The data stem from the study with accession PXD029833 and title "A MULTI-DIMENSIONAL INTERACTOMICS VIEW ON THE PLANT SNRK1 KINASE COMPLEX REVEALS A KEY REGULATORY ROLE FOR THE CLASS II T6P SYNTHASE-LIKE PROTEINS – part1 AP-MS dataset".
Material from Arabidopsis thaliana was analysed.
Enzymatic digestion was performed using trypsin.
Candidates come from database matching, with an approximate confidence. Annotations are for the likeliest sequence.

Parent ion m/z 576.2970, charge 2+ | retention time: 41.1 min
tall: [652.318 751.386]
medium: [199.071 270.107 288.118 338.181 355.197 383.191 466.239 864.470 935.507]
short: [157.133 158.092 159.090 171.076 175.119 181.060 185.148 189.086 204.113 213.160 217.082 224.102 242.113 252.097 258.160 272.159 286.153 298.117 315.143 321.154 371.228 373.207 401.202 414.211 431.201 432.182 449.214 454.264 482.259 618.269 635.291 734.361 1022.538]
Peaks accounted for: 175.119 y1 +R, 338.181 y2 +Y, 466.239 y3 +Q, 652.318 y4 +W, 751.386 y5 +V, 864.470 y6 +L, 935.507 y7 +A, 1022.538 y8 +S, 217.082 b2 +ES, 288.118 b3 +A, 401.202 b4 +L, 158.092 y1-NH3, 321.154 y2-NH3, 449.214 y3-NH3, 635.291 y4-NH3, 734.361 y5-NH3, 199.071 b2-H2O, 270.107 b3-H2O, 383.191 b4-H2O, 482.259 b5-H2O, 189.086 a2, 373.207 a4, 213.160 LV internal, 258.160 VW-CO internal, 272.159 SAL internal, 286.153 VW internal, 315.143 WQ internal, 371.228 SALV internal, 414.211 VWQ internal, 159.090 imm(W)
Suggested sequence: ESALVWQYR
Est. probability: 0.99
Elemental formula: C53H78N14O15
Monoisotopic mass: 1150.5771 Da
Precursor mass error: +2.0 ppm
Explained intensity: 88%
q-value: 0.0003
Source protein: Probable alpha,alpha-trehalose-phosphate synthase [UDP-forming] 7 (TPS7, Q9LMI0)
Location: 699-707
Protein's organism: Arabidopsis thaliana
Measured neutral mass: 1150.579 Da
Residues the ladder does not order: none